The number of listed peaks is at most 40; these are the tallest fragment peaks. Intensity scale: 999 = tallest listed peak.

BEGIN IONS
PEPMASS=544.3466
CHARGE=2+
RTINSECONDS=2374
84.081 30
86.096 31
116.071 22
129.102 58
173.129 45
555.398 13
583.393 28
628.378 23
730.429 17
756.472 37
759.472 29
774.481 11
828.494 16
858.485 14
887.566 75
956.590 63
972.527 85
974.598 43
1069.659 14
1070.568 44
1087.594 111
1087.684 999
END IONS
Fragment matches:
- 84.081: imm K-NH3
- 86.096: imm L/I
- 173.129: a2+
- 759.472: y6+
- 828.494: b7+
- 887.566: y7+
- 956.590: b8+
- 1087.684: prec+
Rank 1: TVKRETLKL
Confidence: 0.45
Could also be: SLKERLTKI, 0.40
Probably mixed in: RVITIM[Oxidation]QNP (2+), giving y1+ 116.071, b5+ 583.393, b6+ 730.429, b7+ 858.485, b8+ 972.527

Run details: Sample species: Homo sapiens. The sample: run type: fraction series; strain: SK-N-MC expressing HLA-A*02:01; material: cells; health: Ewing sarcoma; treatment: untreated; extract: HLA class I peptides (bb7.2 immunoprecipitation); fraction: 8. The workflow contained no protease digestion step. Acquired on Orbitrap Fusion.